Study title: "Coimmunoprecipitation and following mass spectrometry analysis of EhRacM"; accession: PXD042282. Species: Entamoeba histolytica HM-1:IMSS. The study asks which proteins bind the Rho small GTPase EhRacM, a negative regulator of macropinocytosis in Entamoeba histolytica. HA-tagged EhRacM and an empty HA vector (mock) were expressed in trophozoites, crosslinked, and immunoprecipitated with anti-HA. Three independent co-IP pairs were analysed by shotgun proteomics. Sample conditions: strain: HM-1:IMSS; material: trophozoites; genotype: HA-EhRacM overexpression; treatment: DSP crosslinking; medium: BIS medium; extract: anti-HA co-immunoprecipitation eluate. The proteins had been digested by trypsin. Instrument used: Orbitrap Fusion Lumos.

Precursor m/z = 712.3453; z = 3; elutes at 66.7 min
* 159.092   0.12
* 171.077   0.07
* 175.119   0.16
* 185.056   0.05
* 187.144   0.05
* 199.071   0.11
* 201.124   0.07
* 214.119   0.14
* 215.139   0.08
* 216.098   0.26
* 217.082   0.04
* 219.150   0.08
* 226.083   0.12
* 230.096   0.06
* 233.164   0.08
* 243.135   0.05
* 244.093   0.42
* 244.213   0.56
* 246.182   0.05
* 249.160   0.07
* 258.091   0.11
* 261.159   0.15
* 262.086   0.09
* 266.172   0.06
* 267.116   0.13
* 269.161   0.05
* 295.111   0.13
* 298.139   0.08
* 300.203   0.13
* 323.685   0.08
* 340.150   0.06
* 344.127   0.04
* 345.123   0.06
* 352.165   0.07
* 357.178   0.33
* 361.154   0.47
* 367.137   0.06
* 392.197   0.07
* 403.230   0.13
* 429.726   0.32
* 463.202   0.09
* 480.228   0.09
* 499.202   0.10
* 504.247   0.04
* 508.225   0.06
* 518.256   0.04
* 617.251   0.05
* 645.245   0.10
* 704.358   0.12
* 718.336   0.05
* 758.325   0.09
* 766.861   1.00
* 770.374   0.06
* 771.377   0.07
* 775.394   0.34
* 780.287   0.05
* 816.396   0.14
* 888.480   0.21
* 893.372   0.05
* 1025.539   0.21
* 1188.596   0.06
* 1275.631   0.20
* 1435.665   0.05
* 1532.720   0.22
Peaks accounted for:
ion	m/z
y1	175.119
internal EL-28	215.139
a2	216.098
b2-18	226.083
internal PC[Carbamidomethyl]-28	230.096
internal LF-28	233.164
internal EL	243.135
b2	244.093
internal PC[Carbamidomethyl]	258.091
internal LF	261.159
b3-17	340.150
internal PC[Carbamidomethyl]S	345.123
b3	357.178
y3	403.230
b4	504.247
y4	518.256
internal PC[Carbamidomethyl]SYH	645.245
y6	704.358
y12^2	718.336
internal PC[Carbamidomethyl]SYHI	758.325
y13^2	766.861
y7	775.394
y14^2	816.396
y8	888.480
y9	1025.539
y10	1188.596
y11	1275.631
y12	1435.665
y13	1532.720
Best candidate: NELFVPC[Carbamidomethyl]SYHIASVDVER (high, 99%)
Modified residues: carbamidomethylation on C7; Chemical formula: C94H143N25O30S; Precursor mass error: -0.6 ppm; Bonds covered: 14 of 17; Source protein: COP9 signalosome subunit, putative (EHI_068470, C4LU38); Location: 138-155; Observed mass: 2134.014 Da; Residues the ladder does not order: N1-E2, S13-V14, V16-E17